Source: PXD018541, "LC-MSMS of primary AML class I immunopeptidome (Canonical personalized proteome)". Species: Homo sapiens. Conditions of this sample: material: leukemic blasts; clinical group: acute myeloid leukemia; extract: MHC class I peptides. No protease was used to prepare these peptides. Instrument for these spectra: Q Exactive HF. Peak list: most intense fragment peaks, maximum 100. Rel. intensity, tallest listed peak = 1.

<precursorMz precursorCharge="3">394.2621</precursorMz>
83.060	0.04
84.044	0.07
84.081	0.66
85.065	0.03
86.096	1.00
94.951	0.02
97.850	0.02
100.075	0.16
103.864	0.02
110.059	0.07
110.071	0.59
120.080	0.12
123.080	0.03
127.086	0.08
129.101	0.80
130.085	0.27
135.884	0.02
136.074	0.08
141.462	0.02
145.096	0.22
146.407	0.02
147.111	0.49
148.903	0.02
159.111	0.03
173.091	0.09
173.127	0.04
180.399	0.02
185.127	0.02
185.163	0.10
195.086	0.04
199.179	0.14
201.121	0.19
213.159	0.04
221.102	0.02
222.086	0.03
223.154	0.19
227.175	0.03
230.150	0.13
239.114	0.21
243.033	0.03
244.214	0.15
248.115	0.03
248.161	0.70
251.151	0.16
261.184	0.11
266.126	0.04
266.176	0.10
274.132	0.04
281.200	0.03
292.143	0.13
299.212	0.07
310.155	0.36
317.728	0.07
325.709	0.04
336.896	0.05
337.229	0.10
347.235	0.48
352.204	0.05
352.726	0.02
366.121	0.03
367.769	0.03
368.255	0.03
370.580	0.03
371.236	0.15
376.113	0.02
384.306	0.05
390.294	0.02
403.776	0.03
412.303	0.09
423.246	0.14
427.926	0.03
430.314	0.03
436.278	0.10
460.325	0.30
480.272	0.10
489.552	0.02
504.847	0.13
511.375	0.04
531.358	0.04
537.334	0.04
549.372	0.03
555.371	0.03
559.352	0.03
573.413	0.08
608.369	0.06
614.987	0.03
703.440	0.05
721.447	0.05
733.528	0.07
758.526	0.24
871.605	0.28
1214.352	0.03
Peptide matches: {"ATHIGKLIVTK": "confident, 99%"}
Mods: none
Monoisotopic mass: 1179.7339 Da
Error: +25.8 ppm
Matched intensity: 74%
Bond coverage: 10 of 10
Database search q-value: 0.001
Residues the ladder does not order: none
Assigned peaks: 147.111 y1, 248.161 y2, 347.235 y3, 460.325 y4, 573.413 y5, 758.526 y7, 871.605 y8, 504.847 y9++, 336.896 y9+++, 555.371 y10++, 370.580 y10+++, 173.091 b2, 310.155 b3, 423.246 b4, 480.272 b5, 608.369 b6, 721.447 b7, 129.101 y1-H2O, 130.085 y1-NH3, 230.150 y2-H2O, 371.236 y7-NH3++, 292.143 b3-H2O, 703.440 b7-H2O, 352.204 b7-H2O++, 352.726 b7-NH3++, 145.096 a2, 213.159 int. IV, 227.175 int. LI, 239.114 int. TH, 251.151 int. HI, 299.212 int. IGK, 412.303 int. IGKL, 436.278 int. HIGK, 84.081 imm(K-NH3), 86.096 imm(L/I), 110.071 imm(H)